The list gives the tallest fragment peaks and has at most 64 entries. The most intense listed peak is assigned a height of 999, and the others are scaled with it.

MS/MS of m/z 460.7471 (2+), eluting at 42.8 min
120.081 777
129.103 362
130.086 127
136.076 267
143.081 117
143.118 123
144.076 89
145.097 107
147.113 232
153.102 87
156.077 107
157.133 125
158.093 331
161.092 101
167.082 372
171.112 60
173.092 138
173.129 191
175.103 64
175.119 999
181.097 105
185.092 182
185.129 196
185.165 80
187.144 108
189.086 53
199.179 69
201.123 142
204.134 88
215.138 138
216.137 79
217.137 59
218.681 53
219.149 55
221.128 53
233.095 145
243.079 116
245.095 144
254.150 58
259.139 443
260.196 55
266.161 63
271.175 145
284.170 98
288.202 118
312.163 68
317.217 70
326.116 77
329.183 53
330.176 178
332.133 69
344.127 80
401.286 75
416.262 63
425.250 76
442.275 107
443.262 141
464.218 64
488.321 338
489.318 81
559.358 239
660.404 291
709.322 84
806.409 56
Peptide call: EMTASILR 0.99
PTMs: none
Calculated mass: 919.4797 Da
Precursor error: -0.1 ppm
Share of listed intensity explained: 29%
Cleavages seen: 6 of 7
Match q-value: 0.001
Source protein: UDP-N-acetylmuramoyl-tripeptide--D-alanyl-D-alanine ligase (murF, B4F115)
Protein positions: 122-129
Taxon: Proteus mirabilis
Precursor neutral mass: 919.480 Da
Residues the ladder does not order: E1-M2
Labelled peaks:
y(1)-17	158.093
y(1)	175.119
a(2)	233.095
b(2)-18	243.079
y(2)-17	271.175
y(2)	288.202
b(3)-18	344.127
y(3)	401.286
y(4)	488.321
y(5)	559.358
y(6)	660.404

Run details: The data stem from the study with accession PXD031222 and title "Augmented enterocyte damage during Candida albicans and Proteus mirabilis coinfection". The study covers Candida albicans and Proteus mirabilis HI4320. The sample: strain: HI4320; medium: KBM cell culture medium; treatment: none (unconditioned medium); time: 5 h. Digest: trypsin. Analysis was carried out on Q Exactive HF.